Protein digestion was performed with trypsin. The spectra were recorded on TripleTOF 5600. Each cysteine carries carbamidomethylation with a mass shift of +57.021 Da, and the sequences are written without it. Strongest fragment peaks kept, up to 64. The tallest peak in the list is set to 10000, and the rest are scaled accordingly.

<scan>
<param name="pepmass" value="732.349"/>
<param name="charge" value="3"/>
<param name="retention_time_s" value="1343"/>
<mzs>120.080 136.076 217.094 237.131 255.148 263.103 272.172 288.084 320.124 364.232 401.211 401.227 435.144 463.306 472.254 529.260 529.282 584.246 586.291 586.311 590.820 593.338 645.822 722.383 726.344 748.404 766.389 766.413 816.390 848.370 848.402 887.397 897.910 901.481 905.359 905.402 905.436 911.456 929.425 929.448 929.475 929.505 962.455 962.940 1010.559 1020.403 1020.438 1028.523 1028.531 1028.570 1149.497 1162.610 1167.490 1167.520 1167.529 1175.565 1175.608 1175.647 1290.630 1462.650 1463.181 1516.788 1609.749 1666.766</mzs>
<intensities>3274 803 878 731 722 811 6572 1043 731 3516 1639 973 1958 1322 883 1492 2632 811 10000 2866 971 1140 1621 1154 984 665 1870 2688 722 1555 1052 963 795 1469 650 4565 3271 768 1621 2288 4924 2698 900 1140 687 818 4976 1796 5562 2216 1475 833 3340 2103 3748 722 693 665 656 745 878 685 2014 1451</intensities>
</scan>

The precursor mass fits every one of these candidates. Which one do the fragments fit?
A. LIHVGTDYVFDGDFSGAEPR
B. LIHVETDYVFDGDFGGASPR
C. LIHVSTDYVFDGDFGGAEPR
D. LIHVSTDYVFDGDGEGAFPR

C, sequence LIHVSTDYVFDGDFGGAEPR. For the b and y ions, the match counts are 9 for A, 4 for B, 23 for C and 16 for D.

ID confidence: very strong, 99%
Peaks accounted for:
586.291  y6
272.172  y2
1028.531  b9
1020.438  y10
929.475  b8
905.402  y9
364.232  b3
120.080  Imm-F
766.413  b7
529.282  y5
1167.520  y11
1609.749  b14
435.144  internal-FDGD
401.211  y3
645.822  b11^2
1149.497  y11-18
901.481  a8
1666.766  b15
463.306  b4
848.402  y8
288.084  internal-DGD
726.344  p-18^3
887.397  y9-18
962.455  b18^2
472.254  y4
263.103  internal-FD
584.246  y11^2
136.076  Imm-Y
897.910  b17^2
911.456  b8-18
1462.650  b13
237.131  internal-HV
320.124  internal-FDG
255.148  y2-17
1175.608  b10
1010.559  b9-18
748.404  b7-18
1290.630  b11